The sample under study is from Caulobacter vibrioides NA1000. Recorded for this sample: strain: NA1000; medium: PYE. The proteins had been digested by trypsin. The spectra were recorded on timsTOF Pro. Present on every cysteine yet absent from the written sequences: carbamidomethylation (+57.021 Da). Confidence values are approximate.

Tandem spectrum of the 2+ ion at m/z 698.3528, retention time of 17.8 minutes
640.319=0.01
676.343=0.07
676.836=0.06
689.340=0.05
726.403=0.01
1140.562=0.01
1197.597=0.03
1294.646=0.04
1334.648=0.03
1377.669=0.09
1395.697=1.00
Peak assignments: 1140.56 [y_9], 1197.60 [y_10 +G], 1294.65 [y_11 +P], 726.40 [y_6-NH3], 689.34 [precursor-H2O 2+], 1395.70 [precursor]
Proposed peptide: TPGHMEAIRPMR (fairly confident)
Mods: none; Formula: C58H98N20O16S2; Monoisotopic mass: 1394.6911 Da; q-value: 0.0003; Source protein: Cell shape-determining protein MreB (mreB, A0A0H3C7V4)